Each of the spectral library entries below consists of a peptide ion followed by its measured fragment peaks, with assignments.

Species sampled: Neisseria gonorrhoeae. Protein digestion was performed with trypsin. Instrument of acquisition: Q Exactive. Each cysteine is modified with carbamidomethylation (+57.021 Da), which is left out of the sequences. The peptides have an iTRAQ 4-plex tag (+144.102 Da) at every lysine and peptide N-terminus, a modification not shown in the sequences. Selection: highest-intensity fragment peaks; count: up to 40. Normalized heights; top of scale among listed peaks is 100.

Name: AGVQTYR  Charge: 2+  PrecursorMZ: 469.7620
- (110.072,13)
- (136.076,11) [Imm-Y]
- (145.109,14) [intact tag]
- (158.092,5) [y1-17]
- (163.119,27)
- (175.119,20) [y1]
- (188.151,10) [a1]
- (217.925,5)
- (229.208,38)
- (231.215,54)
- (247.936,5)
- (271.902,4)
- (273.166,5) [b2]
- (321.155,6) [y2-17]
- (344.242,11) [a3]
- (354.869,5)
- (360.852,29)
- (372.237,11) [b3]
- (372.884,5)
- (382.837,5)
- (388.859,5)
- (389.264,4)
- (400.846,30)
- (416.863,5)
- (422.827,5)
- (450.827,14)
- (452.882,3)
- (500.296,14) [b4]
- (567.297,4)
- (583.336,6) [b5-18]
- (723.380,30) [y6]
- (741.272,6)
- (742.150,5)
- (742.488,40)
- (743.743,6)
- (774.515,5)
- (794.417,100)
- (795.560,4)
- (870.417,4)
- (938.508,59)
Conf.: high

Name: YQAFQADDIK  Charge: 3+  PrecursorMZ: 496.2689
- (120.081,61) [Imm-F]
- (145.114,21)
- (173.092,6)
- (175.119,4)
- (201.124,4)
- (231.215,16)
- (233.222,22)
- (246.198,6)
- (260.124,10)
- (289.215,6)
- (291.218,77) [y1]
- (301.202,4)
- (308.177,17) [b1]
- (317.194,4)
- (325.204,6)
- (402.295,7)
- (404.303,66) [y2]
- (408.239,7) [a2]
- (436.235,53) [b2]
- (479.277,10) [a3]
- (505.268,8)
- (507.273,100) [b3]
- (519.330,20) [y3]
- (545.306,10)
- (602.327,28)
- (626.346,16) [a4]
- (634.356,17) [y4]
- (654.342,21) [b4]
- (687.411,7)
- (705.393,18) [y5]
- (715.414,5)
- (782.398,7) [b5]
- (816.430,4) [y6-17]
- (845.382,11)
- (1057.573,4)
- (1069.528,4)
- (1197.632,4)
- (1227.675,5)
- (1341.723,17)
- (1485.840,15)
Conf.: fairly high

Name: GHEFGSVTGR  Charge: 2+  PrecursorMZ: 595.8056
- (110.072,14) [Imm-H]
- (145.109,5) [intact tag]
- (158.093,6) [y1-17]
- (163.120,4)
- (174.136,10) [a1]
- (175.119,9) [y1]
- (195.088,5)
- (202.131,10) [b1]
- (215.114,4) [y2-17]
- (227.214,24)
- (233.222,33)
- (249.098,4) [int. HE-18]
- (267.109,6) [int. HE]
- (311.195,15) [a2]
- (316.162,7) [y3-17]
- (324.130,6)
- (333.188,3) [y3]
- (339.190,15) [b2]
- (440.237,5) [a3]
- (462.815,5)
- (468.234,17) [b3]
- (519.289,4) [y5]
- (558.771,4)
- (576.311,21) [y6]
- (586.802,3) [prec-18(2+)]
- (615.297,5) [b4]
- (672.320,5) [b5]
- (706.357,3) [y7-17]
- (723.378,58) [y7]
- (741.354,14)
- (742.344,7)
- (742.605,7)
- (742.733,3)
- (834.411,8) [y8-18]
- (852.420,45) [y8]
- (989.475,29) [y9]
- (1011.466,9)
- (1028.497,6)
- (1046.501,95)
- (1190.603,100) [prec]
Conf.: high

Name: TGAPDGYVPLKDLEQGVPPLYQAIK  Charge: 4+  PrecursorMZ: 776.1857
- (136.076,7) [Imm-Y]
- (145.109,4) [intact tag]
- (183.149,5) [int. PL-28]
- (211.144,4) [int. PL]
- (227.214,7)
- (231.215,8)
- (233.222,9)
- (291.215,16) [y1]
- (346.221,8) [a3]
- (374.216,23) [b3]
- (404.300,9) [y2]
- (471.262,4) [int. PPLY]
- (475.337,12) [y3]
- (586.295,10) [b5]
- (586.374,4) [y4-17]
- (598.370,6) [int. PLKD]
- (603.396,6) [y4]
- (643.316,13) [b6]
- (670.356,4) [int. PPLYQA]
- (711.452,4) [int. PLKDL]
- (766.459,13) [y5]
- (778.385,9) [a7]
- (806.381,20) [b7]
- (840.496,7) [int. PLKDLE]
- (879.551,5) [y6]
- (905.450,11) [b8]
- (968.554,6)
- (976.598,20) [y7]
- (992.556,4)
- (1025.577,18)
- (1073.650,100) [y8]
- (1096.649,7)
- (1124.648,8)
- (1502.808,12) [b12]
- (1556.816,4)
- (1744.946,9) [b14]
- (1912.011,5) [b16-18]
- (1930.019,31) [b16]
- (2029.083,6) [b17]
- (2326.174,7)
Conf.: high